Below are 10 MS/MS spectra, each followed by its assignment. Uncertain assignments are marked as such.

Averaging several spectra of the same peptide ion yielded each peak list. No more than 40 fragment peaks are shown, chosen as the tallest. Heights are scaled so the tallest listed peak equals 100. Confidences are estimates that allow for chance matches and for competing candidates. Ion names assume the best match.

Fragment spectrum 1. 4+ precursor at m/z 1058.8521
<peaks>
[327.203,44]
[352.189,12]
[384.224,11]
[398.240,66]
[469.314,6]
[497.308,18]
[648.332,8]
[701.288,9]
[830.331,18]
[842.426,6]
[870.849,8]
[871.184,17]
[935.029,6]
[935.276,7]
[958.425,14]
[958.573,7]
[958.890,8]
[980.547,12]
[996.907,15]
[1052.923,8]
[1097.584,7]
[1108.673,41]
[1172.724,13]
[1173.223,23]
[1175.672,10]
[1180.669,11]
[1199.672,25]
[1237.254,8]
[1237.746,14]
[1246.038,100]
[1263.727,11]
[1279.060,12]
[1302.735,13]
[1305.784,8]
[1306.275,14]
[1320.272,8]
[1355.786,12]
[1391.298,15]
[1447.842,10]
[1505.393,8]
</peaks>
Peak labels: 648.332 (y7), 980.547 (y20^2+), 1199.672 (y24^2+), 1263.727 (y25^2+), 1320.272 (y26^2+), 1355.786 (y27^2+), 1391.298 (y28^2+), 1447.842 (y29^2+), 1246.038 (y37^3+), 1279.060 (y38^3+), 1302.735 (y39^3+), 327.203 (b3), 398.240 (b4), 497.308 (b5), 1097.584 (b11), 469.314 (a5)
Candidate peptides: {"NVIAVPDSLTSQLLAALKPLIDQGGLSRISVTSLISASAQGK": "strong, 90%"}
Calculated mass: 4231.3791 Da; Bonds covered: 12 of 41; Order taken from the database: N1-I3, P6-S11, Q12-L13, P19-D22, Q23-I35, S36-K42

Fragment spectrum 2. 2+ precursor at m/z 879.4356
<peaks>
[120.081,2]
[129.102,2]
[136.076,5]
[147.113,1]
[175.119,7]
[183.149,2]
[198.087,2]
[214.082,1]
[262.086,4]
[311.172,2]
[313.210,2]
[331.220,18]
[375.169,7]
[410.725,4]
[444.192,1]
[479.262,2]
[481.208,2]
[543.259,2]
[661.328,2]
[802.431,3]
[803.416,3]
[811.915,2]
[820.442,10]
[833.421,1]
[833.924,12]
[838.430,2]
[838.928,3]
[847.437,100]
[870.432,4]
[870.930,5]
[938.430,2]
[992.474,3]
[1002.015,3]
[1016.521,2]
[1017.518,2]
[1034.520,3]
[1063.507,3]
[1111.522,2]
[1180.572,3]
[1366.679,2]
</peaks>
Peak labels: 175.119 (y1), 331.220 (y2), 820.442 (y6), 262.086 (b2), 375.169 (b3), 938.430 (b8), 313.210 (y2-18), 802.431 (y6-18), 803.416 (y6-17), 1016.521 (y8-18), 1017.518 (y8-17), 1180.572 (y9-17), 1366.679 (y11-17), 198.087 (b2-64), 311.172 (b3-64), 444.192 (b4-18), 543.259 (b5-18), 847.437 (precursor-64^2+), 870.432 (precursor-18^2+), 870.930 (precursor-17^2+), 120.081 (immonium F), 136.076 (immonium Y)
Candidate peptides: {"M(ox)NISVYVDNLFDRR": "strong, 90%"}
Calculated mass: 1756.8567 Da; Bonds covered: 5 of 13; Order taken from the database: M1-N2, S4-D8, N9-D12

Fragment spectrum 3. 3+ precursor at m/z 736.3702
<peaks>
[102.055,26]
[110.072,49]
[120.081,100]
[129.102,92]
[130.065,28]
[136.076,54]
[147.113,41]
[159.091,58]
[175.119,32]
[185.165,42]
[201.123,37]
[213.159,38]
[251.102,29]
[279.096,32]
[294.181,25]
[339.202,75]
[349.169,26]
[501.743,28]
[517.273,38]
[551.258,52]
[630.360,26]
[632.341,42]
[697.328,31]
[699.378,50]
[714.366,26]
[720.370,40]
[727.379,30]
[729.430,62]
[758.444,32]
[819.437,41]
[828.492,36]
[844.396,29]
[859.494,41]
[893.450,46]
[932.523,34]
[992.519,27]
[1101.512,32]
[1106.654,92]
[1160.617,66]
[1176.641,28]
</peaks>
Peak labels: 147.113 (y1), 697.328 (b6), 349.169 (b6^2+), 844.396 (b7), 1101.512 (b9), 551.258 (b9^2+), 129.102 (y1-18), 201.123 (y2-17), 102.055 (immonium E), 110.072 (immonium H), 120.081 (immonium F), 136.076 (immonium Y), 159.091 (immonium W)
Candidate peptides: {"PGYLEHFWALVN(deam)WEFVAK": "weak, 60%"}

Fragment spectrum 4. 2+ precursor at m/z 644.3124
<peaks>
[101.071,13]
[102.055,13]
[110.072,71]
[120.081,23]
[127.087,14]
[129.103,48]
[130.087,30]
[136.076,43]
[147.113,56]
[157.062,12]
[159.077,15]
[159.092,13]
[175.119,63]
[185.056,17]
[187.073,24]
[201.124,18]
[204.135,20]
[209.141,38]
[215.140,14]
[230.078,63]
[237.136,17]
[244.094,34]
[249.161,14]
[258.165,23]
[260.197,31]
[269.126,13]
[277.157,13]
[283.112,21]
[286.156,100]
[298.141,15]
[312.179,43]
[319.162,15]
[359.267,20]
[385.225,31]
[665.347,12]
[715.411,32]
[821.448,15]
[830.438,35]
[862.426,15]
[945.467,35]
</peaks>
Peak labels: 175.119 (y1), 715.411 (y6), 830.438 (y7), 945.467 (y8), 230.078 (b2), 101.071 (immonium Q), 102.055 (immonium E)
Candidate peptides: {"NN(deam)LDN(deam)AVEQLR": "moderate, 65%", "N(deam)NLDN(deam)AVEQLR": "very weak, 30%"}
The fragments leave the site open.

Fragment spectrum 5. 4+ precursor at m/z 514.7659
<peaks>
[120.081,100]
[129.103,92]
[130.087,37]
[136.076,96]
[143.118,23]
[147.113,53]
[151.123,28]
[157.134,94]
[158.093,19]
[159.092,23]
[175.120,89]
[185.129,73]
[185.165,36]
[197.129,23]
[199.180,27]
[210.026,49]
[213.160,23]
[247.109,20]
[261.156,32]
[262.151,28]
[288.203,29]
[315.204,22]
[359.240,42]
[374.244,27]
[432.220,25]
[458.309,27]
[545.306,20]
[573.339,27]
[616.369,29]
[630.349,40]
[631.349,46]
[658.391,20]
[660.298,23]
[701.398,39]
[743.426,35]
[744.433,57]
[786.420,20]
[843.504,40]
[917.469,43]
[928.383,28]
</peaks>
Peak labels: 175.120 (y1), 288.203 (y2), 359.240 (y3), 458.309 (y4), 573.339 (y5), 701.398 (y7), 158.093 (y1-17)
Candidate peptides: {"NEEEVRKENNLGADVALR": "strong, 90%"}
Calculated mass: 2055.0345 Da; Bonds covered: 6 of 17; Order taken from the database: N1-L11, G12-A13

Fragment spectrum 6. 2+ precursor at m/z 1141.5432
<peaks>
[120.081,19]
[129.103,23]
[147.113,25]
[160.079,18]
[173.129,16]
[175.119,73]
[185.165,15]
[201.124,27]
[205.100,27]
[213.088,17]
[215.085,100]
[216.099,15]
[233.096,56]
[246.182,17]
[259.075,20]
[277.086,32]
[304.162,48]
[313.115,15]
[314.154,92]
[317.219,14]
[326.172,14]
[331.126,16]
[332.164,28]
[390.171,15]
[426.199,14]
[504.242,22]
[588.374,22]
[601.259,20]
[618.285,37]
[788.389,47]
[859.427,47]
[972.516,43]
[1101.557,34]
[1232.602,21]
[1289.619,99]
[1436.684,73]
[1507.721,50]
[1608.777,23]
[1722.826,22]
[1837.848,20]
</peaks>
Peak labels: 175.119 (y1), 304.162 (y2), 504.242 (y4), 618.285 (y5), 788.389 (y7), 859.427 (y8), 972.516 (y9), 1101.557 (y10), 1232.602 (y11), 1289.619 (y12), 1436.684 (y13), 1507.721 (y14), 1608.777 (y15), 1722.826 (y16), 1837.848 (y17), 233.096 (b2), 332.164 (b3), 601.259 (y5-17), 215.085 (b2-18), 314.154 (b3-18), 205.100 (a2), 173.129 (int TV-28), 201.124 (int TV), 216.099 (int NT), 313.115 (int DNT-18), 331.126 (int DNT), 120.081 (immonium F)
Candidate peptides: {"MTVLDNTAFGMELAGINAEER": "very strong, 99%"}
Calculated mass: 2281.0719 Da; Bonds covered: 17 of 20; Order taken from the database: M1-T2, G15-I16, A18-E19

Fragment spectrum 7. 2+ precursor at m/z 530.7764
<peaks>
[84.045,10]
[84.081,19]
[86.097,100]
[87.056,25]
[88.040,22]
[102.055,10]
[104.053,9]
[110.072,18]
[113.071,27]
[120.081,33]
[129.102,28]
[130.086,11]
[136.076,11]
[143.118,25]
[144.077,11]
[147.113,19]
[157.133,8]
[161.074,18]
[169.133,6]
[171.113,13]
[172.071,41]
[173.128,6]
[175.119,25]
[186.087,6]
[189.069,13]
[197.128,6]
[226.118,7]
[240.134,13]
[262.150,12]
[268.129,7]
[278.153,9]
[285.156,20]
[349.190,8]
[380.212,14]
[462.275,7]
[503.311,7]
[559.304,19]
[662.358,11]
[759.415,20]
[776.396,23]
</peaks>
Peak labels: 147.113 (y1), 278.153 (y2), 349.190 (y3), 462.275 (y4), 662.358 (y6), 776.396 (y7), 172.071 (b2), 285.156 (b3), 129.102 (y1-18), 130.086 (y1-17), 268.129 (b3-17), 87.056 (a1), 144.077 (a2), 143.118 (int GI-28), 171.113 (int GI), 186.087 (int NA), 84.045 (immonium E-18), 84.081 (immonium K-17), 86.097 (immonium L/I), 102.055 (immonium E), 104.053 (immonium M)
Candidate peptides: {"NGINAELAMK": "very strong, 99%"}
Calculated mass: 1059.5383 Da; Bonds covered: 7 of 9; Order taken from the database: N1-G2, A5-E6

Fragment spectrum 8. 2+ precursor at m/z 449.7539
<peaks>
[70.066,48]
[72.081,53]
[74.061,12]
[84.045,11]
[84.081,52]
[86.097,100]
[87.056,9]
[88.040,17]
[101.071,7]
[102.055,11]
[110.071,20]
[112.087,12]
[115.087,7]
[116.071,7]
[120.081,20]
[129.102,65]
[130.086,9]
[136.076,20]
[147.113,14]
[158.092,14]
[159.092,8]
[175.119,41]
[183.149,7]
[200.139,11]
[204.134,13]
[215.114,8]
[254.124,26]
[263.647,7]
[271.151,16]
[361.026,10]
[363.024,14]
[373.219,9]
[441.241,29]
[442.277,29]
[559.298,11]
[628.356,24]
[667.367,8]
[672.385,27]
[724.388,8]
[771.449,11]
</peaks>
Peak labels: 175.119 (y1), 442.277 (y4), 628.356 (y5), 271.151 (b2), 667.367 (b5), 724.388 (b6), 158.092 (y1-17), 215.114 (y2-17), 254.124 (b2-17), 87.056 (a1), 441.241 (precursor-17^2+), 70.066 (immonium P), 86.097 (immonium L/I), 112.087 (immonium R-17), 159.092 (immonium W)
Candidate peptides: {"NRWPLGR": "very strong, 99%"}
Calculated mass: 897.4933 Da; Bonds covered: 4 of 6; Order taken from the database: N1-R2, P4-L5

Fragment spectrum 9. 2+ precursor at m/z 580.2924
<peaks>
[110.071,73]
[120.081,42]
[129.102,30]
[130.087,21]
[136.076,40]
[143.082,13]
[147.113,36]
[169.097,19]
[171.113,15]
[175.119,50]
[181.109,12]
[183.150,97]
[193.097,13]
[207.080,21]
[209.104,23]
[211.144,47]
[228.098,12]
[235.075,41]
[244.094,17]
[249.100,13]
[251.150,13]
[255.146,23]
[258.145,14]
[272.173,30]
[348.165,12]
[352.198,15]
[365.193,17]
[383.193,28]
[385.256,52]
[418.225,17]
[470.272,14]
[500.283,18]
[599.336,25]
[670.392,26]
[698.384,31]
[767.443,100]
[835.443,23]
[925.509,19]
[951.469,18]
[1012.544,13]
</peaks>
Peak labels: 175.119 (y1), 272.173 (y2), 385.256 (y3), 500.283 (y4), 670.392 (y6), 767.443 (y7), 925.509 (y9), 1012.544 (y10), 235.075 (b2), 255.146 (y2-17), 228.098 (b3-64), 207.080 (a2), 383.193 (int PAVD)
Candidate peptides: {"M(ox)SGTPAVDIPR": "very strong, 99%"}
Calculated mass: 1158.5703 Da; Bonds covered: 8 of 10; Order taken from the database: G3-T4, A6-V7

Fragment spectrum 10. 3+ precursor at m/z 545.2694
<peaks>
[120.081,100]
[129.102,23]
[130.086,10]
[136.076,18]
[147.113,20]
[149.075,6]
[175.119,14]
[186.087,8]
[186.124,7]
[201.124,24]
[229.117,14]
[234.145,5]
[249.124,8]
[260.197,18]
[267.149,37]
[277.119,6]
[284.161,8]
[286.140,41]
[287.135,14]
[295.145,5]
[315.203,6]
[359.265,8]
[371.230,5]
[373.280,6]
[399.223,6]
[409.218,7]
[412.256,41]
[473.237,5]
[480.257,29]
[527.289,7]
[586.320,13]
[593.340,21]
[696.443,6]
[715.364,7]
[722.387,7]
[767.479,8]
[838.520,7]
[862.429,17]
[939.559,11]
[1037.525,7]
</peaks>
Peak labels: 175.119 (y1), 409.218 (y3), 480.257 (y4), 593.340 (y5), 1037.525 (y9), 136.076 (immonium Y)
Candidate peptides: {"MQSLHGNC(cam)LIAYAR": "strong, 90%"}
Calculated mass: 1632.7865 Da; Bonds covered: 5 of 13; Order taken from the database: M1-H5, G6-L9, Y12-A13

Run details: Species sampled: Escherichia coli. Tandem mass spectra were obtained by HCD.